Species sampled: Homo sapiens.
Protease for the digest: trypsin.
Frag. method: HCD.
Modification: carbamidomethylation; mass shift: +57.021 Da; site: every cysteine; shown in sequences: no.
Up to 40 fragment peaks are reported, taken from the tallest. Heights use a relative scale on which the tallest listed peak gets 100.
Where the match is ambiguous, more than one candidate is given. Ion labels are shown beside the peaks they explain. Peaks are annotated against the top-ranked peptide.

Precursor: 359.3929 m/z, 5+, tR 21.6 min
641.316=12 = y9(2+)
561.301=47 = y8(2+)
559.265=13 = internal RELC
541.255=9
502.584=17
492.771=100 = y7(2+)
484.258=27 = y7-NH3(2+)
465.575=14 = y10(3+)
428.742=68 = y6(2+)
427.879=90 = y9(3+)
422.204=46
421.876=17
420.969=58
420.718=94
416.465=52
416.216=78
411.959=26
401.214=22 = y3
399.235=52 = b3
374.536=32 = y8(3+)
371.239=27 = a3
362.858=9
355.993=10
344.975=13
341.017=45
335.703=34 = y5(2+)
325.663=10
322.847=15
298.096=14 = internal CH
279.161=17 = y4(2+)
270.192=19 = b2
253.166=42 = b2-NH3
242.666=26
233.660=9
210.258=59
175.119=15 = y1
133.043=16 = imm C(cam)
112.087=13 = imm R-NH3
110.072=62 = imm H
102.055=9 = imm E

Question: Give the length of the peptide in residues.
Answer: Residues: 13.

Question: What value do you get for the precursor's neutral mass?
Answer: 1791.928 Da, where the mass equals 5 times (m/z − 1.00728).

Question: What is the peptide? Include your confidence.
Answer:
1. LRELCHQWLRPER - very strong

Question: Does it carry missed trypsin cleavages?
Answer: The count is 1, after R2.

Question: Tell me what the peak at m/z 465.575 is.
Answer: The peak at m/z 465.575 is the ion y10(3+), which here means the last 10 residues (LCHQWLRPER), charge 3+.